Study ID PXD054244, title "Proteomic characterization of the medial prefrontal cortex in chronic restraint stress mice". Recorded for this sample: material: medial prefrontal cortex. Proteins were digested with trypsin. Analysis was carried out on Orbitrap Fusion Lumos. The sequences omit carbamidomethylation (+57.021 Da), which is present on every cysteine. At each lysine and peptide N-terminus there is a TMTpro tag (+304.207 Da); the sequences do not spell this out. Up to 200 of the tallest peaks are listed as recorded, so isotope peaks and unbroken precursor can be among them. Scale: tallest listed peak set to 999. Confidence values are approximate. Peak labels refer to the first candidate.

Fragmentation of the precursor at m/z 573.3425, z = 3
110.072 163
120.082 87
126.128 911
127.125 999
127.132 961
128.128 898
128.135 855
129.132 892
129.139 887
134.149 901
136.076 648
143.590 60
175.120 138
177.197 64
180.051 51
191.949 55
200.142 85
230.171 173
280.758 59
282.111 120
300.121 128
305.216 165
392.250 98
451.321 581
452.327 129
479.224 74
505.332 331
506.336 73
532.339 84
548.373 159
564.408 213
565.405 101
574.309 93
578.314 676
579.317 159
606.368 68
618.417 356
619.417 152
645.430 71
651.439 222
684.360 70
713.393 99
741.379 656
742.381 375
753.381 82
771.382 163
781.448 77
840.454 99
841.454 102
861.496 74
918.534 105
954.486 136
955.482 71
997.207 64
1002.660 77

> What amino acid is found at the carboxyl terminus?
Lysine, i.e. K.

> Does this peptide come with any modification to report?
No modifications to list.

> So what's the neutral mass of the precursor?
From (m/z − 1.00728) × 3 we get 1717.006 Da.

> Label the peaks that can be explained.
y1: 451.321
y2: 564.408
y3: 651.439
b1: 392.250
b3: 578.314
b4: 741.379
b5: 840.454
b6: 954.486
Imm-Y: 136.076
whole tag: 305.216
tag reporter: 126.128
tag reporter: 127.125
tag reporter: 127.132
tag reporter: 128.128
tag reporter: 128.135
tag reporter: 129.132
tag reporter: 129.139
tag reporter: 134.149
y1 isotope: 452.327
b3 isotope: 579.317
b4 isotope: 742.381
b5 isotope: 841.454
b6 isotope: 955.482

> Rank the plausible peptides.
SADYVNLSLK [confident]

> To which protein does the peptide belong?
Neurexin-2 (Nrxn2, E9Q7X7), residues 333 to 342; it is shared, with other genes numbering 1.